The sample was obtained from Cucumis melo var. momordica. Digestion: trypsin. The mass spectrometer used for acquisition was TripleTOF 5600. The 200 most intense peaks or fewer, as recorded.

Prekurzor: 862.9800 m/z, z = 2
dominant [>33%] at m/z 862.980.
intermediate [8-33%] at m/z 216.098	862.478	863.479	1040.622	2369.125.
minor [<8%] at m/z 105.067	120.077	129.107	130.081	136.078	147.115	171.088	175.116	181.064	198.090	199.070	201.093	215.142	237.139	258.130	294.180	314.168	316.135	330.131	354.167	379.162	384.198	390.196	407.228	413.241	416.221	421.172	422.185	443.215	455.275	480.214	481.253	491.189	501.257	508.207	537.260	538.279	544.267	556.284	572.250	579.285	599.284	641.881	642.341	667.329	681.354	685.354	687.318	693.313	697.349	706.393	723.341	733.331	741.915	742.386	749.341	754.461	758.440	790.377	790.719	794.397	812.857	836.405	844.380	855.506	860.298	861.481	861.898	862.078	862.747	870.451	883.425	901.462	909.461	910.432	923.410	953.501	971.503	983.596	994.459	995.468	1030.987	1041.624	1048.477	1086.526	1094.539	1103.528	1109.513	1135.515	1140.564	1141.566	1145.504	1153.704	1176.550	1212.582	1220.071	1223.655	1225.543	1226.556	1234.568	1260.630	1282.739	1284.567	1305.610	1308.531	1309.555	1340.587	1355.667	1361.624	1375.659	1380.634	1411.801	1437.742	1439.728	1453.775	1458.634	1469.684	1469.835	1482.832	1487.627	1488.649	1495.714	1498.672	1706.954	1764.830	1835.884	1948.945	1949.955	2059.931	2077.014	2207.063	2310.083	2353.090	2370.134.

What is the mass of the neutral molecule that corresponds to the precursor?
Subtract 1.00728 from the m/z and multiply the result by 2: 1723.945 Da.

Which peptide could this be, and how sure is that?
EIAEELGKTPAQVALR [confident, 99%]

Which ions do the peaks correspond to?
862.980 prec^2+
863.479 prec^2+ iso1
1040.622 y10
855.506 y8
754.461 y7
1153.704 y11
983.596 y9
741.915 y14^2+
572.250 b5
971.503 b9
1282.739 y12
1041.624 y10 iso1
1411.801 y13
443.215 b4
685.354 b6
953.501 b9-H2O
330.131 int. AEE
667.329 b6-H2O
215.142 a2
175.116 y1
641.881 y12^2+
870.451 b8
1482.832 y14
706.393 y13^2+
314.168 b3
1437.742 b14

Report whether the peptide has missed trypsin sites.
1, C-terminal to K8.

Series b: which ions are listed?
b3, b4, b5, b6, b8, b9 and b14.

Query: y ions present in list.
y1, y7, y8, y9, y10, y11, y12, y13 and y14.

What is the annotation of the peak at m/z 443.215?
Peak at m/z 443.215, assigned b4: the first 4 residues (EIAE), charge 1+.